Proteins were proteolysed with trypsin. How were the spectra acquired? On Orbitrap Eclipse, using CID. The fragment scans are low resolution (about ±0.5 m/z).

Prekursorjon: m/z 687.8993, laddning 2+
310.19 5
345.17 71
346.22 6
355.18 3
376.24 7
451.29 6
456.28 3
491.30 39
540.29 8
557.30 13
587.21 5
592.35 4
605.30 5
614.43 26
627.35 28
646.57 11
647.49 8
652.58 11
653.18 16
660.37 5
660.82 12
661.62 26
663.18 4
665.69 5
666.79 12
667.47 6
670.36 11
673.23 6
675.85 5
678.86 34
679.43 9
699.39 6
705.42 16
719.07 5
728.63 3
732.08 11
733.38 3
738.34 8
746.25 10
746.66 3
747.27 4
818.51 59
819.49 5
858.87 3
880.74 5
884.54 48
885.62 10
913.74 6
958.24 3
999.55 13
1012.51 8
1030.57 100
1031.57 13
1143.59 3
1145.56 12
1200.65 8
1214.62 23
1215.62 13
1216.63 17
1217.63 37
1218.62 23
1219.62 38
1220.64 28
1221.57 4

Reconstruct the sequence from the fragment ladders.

The precursor appears at m/z 687.8993 with charge 2+; its neutral mass is 1373.784 Da.

The y series is read from the C-terminus and starts from water plus a proton (19.018):
y ion 345.17: +326.15 = maybe Y + Y
y ion 557.30: +212.13 = possibly D + P, or L/I + V
y ion 670.36: +113.06 = L/I
y ion 884.54: +214.18 = possibly D + V, or L/I + T
y ion 999.55: +115.01 = D
How far from the last y ion to MH+? 375.24 = A with the terminal +304.21

b-ion ladder, read starting at the N-terminus, from a single proton (1.007):
b1 376.24: +375.23 = A with the terminal +304.21
b2 491.30: +115.06 = D
b3 592.35: +101.05 = T
b4 705.42: +113.07 = L/I
b5 818.51: +113.09 = L/I
b7 1030.57: +212.06 = possibly D + P, or L/I + V
b9 1200.65: +170.08 = possibly A + V, or G + L/I
Step from the final b ion to the whole peptide (MH+ - H2O): 156.13 = R

These singly charged ions give only part of the sequence: (+304.21)-ADTLL(212.06 Da)(170.08 Da)R. I and L are not distinguished.

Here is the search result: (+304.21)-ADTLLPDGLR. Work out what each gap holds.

- PD: calculated 212.080, observed 212.06
- GL: calculated 170.106, observed 170.08
The peptide's calculated mass is 1373.784 Da.

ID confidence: confident, 99%
Assignments:
345.17 y3
557.30 y5
670.36 y6
884.54 y8
999.55 y9
376.24 b1
491.30 b2
592.35 b3
705.42 b4
818.51 b5
1030.57 b7
1200.65 b9
540.29 y5-NH3
1012.51 b7-H2O
678.86 precursor-H2O(2+)
819.49 b5 iso1
885.62 y8 iso1
1031.57 b7 iso1